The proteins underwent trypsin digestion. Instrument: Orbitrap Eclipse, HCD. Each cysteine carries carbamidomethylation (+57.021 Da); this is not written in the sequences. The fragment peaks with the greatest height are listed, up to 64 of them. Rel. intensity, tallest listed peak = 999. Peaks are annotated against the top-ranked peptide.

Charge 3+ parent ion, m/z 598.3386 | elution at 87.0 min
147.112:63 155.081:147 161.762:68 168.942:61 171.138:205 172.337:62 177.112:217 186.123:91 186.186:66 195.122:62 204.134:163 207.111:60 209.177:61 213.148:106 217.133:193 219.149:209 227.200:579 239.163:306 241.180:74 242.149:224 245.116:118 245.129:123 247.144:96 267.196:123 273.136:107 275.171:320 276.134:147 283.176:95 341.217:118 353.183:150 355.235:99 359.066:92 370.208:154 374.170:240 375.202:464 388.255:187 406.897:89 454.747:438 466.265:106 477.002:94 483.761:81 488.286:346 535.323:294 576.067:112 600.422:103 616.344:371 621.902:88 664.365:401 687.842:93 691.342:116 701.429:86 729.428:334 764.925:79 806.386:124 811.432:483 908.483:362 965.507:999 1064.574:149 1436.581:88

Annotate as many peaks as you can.
y1+ at 147.112, y2+ at 204.134, y3+ at 275.171, y4+ at 388.255, y5+ at 535.323, y6+ at 664.365, y7+ at 811.432, y8+ at 908.483, y8++ at 454.747, y9+ at 965.507, y10+ at 1064.574, b2+ at 247.144, b3+ at 375.202, b4+ at 488.286, b5+ at 616.344, b6+ at 729.428, y2-H2O+ at 186.123, y14-H2O++ at 764.925, a2+ at 219.149, a6+ at 701.429, internal GP at 155.081, internal PF-CO at 217.133, internal QL at 242.149, internal PF at 245.129, internal FQ at 276.134, internal QLV at 341.217, internal LQL at 355.235, internal QLQ at 370.208, internal PFE at 374.170

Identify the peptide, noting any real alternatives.
* VFQLQLVGPFEFLAGK [99%]

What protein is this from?
Histone PARylation factor 1-like (CG1218, Q9VNI3), residues 174 to 189.

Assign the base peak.
At m/z 965.507: y9+, corresponding to the last 9 residues (GPFEFLAGK), charge 1+.